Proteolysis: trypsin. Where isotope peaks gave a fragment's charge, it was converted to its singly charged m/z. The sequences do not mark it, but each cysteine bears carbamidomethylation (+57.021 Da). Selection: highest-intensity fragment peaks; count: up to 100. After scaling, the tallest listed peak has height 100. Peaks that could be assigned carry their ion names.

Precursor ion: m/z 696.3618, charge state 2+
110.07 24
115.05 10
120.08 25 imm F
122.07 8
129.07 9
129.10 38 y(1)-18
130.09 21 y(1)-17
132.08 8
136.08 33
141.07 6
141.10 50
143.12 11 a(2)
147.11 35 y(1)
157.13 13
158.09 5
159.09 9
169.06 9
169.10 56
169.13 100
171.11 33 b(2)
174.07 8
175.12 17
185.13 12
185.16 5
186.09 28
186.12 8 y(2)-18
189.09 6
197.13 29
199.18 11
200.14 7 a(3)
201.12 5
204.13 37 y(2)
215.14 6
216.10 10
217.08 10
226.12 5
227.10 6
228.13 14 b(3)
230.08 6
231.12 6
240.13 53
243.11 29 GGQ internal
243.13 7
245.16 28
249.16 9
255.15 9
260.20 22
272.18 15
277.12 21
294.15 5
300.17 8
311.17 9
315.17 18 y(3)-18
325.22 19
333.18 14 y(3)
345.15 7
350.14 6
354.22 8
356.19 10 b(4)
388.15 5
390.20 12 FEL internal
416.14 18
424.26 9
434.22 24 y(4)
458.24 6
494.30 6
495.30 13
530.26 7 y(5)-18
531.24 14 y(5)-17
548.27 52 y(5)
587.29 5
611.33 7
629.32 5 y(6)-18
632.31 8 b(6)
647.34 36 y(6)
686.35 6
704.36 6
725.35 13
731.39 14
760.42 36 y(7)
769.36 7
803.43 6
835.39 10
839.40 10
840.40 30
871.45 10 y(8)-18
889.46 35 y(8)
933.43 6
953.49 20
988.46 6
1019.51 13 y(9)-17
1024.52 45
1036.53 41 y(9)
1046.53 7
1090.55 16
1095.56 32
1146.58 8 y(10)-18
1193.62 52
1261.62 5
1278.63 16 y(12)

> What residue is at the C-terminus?
Lysine, written K.

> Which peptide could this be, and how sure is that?
IGGQFELVNTEGK
Posterior probability: 99%

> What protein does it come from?
SFRICE_006747 (SFRICE_006747, A0A2H1W4F8, Spodoptera frugiperda), residues 84 to 96 (not unique: other genes encoding it, 1).

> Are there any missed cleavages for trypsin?
None present.

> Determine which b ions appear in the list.
b2, b3, b4 and b6.